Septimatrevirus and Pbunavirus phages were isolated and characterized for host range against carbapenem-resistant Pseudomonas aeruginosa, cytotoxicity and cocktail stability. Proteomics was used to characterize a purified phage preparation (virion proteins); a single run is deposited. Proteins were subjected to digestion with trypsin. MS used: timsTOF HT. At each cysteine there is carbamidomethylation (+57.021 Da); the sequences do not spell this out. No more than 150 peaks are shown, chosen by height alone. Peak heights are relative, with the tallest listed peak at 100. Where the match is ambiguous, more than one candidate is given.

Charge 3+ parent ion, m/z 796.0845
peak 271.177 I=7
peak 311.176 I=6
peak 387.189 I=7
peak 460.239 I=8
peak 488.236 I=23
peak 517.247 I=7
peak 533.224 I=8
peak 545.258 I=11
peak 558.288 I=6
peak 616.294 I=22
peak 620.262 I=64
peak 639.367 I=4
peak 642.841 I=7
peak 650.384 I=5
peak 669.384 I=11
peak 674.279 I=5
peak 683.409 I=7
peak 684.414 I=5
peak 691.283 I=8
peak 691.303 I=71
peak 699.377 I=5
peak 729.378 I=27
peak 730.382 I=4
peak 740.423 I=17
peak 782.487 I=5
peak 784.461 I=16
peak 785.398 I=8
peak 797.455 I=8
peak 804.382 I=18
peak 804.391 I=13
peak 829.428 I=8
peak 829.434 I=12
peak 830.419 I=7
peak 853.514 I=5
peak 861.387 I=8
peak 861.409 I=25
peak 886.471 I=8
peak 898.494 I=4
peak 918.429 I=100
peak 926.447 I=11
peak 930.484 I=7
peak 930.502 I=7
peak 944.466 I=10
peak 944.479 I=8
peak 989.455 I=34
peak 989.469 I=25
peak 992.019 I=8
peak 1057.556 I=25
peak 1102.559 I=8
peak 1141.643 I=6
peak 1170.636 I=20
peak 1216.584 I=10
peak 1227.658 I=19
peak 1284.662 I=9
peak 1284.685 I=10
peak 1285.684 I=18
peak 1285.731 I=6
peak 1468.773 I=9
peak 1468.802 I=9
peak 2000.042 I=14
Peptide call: N[Deamidated]SAITGAITGGLLGGLAGGLASDENR
Assignment confidence: high
Molecular formula: C99H168N30O38; Calculated mass: 2385.2136 Da; Intensity explained: 67%
Assignments: 533.224 = y4, 620.262 = y5, 691.303 = y6, 804.382 = y7, 861.409 = y8, 918.429 = y9, 989.469 = y10, 1102.559 = y11, 1216.584 = y13, 829.428 = y18(2+), 2000.042 = y22, 387.189 = b4, 488.236 = b5, 545.258 = b6, 616.294 = b7, 729.378 = b8, 830.419 = b9, 944.466 = b11, 1057.556 = b12, 1170.636 = b13, 1227.658 = b14, 1284.685 = b15, 1468.802 = b17, 674.279 = y6-NH3, 992.019 = y22-NH3(2+), 926.447 = b11-H2O, 460.239 = a5, 730.382 = b8 M+1